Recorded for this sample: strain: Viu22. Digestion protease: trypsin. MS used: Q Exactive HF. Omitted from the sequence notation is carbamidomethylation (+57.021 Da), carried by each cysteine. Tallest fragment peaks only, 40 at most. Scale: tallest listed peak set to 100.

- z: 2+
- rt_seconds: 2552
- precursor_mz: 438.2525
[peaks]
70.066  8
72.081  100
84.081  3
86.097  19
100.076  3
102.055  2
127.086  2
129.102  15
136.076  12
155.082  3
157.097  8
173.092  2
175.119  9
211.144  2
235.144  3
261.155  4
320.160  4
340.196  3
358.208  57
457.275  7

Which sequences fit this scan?
VGVYVPGGK (confidence 99%)

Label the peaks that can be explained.
y3+: 261.155
y4+: 358.208
y5+: 457.275
b2+: 157.097
y4-H2O+: 340.196
a2+: 129.102
int(PG-CO): 127.086
int(PG): 155.082
int(GVY): 320.160
imm P: 70.066
imm V: 72.081
imm K-NH3: 84.081
imm Y: 136.076

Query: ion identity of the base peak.
At m/z 72.081: imm V, corresponding to the immonium ion of valine.

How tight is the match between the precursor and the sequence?
The calculated m/z is 438.2529, so the error is -0.9 ppm.

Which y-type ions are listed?
y3, y4 and y5.